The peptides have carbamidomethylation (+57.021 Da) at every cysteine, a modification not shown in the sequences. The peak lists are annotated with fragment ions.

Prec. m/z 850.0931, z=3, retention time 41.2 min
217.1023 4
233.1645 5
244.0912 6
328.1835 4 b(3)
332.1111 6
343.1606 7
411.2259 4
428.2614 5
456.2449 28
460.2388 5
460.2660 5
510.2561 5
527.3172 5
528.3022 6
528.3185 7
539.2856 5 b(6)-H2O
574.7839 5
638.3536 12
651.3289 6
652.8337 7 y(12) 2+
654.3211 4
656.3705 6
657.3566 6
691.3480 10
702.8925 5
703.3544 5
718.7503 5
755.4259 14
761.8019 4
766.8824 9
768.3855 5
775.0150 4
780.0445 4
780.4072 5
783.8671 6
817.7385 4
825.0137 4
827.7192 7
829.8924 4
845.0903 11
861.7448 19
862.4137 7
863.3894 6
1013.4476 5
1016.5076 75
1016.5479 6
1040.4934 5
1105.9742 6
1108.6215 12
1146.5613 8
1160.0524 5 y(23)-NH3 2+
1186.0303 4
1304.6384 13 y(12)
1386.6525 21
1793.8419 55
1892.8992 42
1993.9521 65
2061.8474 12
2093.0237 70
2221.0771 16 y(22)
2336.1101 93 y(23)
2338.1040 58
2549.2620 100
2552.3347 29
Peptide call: VIDASAMPTITSGNTNAPTVM(ox)IAEK
Confidence: 55%
Precursor neutral mass: 2547.257 Da

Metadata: The analysed material came from Caulobacter vibrioides NA1000. Experimental condition: strain: NA1000; material: whole cells. Digestion was done with trypsin. Instrument = timsTOF Pro.